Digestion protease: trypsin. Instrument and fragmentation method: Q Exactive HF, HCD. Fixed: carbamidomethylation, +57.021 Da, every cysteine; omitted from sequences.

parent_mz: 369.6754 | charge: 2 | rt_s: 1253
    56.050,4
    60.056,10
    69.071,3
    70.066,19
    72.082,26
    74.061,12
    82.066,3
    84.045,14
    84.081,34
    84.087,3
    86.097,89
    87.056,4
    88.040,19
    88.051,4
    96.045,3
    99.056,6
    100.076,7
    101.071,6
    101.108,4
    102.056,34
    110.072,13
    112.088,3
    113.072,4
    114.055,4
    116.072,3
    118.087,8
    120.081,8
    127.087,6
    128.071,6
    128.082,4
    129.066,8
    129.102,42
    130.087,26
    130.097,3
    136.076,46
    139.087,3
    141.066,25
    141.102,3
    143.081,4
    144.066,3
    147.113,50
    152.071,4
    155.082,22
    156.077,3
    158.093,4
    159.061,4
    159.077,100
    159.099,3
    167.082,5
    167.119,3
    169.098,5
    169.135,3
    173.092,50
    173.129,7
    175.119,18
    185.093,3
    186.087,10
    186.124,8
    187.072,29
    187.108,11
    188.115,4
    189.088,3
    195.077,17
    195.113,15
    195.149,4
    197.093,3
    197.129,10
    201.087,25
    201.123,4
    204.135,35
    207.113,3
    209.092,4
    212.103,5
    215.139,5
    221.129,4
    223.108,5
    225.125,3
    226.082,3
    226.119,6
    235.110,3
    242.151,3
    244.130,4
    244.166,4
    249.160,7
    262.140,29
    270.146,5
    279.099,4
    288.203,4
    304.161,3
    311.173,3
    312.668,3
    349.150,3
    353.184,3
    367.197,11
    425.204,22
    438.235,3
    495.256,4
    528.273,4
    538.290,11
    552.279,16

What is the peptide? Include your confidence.
- DAGGFSGK - 95%

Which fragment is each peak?
K-17 immonium at 84.081, a1 at 88.040, K immonium at 101.108, F immonium at 120.081, y1-18 at 129.102, y1-17 at 130.087, y1 at 147.113, a2 at 159.077, AGG internal at 186.087, y2-18 at 186.124, b2 at 187.072, y2-17 at 187.108, y2 at 204.135, b3-18 at 226.082, GGFS internal at 349.150, y4 at 438.235, y5 at 495.256, y6 at 552.279

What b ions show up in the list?
b2.

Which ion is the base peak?
The identity of the m/z 159.077 peak is a2: the first 2 residues (DA), charge 1+, minus CO.

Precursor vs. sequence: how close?
With a calculated m/z of 369.6745, the error comes to +2.5 ppm.